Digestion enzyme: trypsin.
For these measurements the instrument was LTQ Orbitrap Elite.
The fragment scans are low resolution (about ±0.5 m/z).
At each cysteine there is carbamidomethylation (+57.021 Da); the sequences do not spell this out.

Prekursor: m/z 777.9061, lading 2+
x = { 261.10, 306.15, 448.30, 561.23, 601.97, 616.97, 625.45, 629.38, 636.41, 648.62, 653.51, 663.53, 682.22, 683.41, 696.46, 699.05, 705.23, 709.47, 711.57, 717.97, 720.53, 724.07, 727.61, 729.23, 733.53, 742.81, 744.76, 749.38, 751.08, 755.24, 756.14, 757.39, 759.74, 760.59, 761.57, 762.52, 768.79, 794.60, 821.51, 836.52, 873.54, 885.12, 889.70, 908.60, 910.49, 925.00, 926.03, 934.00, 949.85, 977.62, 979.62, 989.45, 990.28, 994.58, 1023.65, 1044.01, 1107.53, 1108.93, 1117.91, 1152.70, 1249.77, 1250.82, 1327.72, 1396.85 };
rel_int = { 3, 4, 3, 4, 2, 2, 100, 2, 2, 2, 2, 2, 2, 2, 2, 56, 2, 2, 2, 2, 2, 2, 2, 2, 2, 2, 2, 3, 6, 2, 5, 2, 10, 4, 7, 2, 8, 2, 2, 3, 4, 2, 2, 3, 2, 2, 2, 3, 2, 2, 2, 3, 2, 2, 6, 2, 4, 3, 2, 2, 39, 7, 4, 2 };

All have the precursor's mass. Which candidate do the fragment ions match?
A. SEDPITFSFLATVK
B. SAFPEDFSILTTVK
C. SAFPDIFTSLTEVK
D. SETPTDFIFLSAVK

B, sequence SAFPEDFSILTTVK.

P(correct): 0.99
Annotated peaks: 306.15 (b3), 448.30 (y4), 625.45 (y11^2), 699.05 (y12^2), 761.57 (y7), 762.52 (y7 isotope), 908.60 (y8), 994.58 (b9), 1023.65 (y9), 1107.53 (b10), 1152.70 (y10), 1249.77 (y11), 1250.82 (y11 isotope)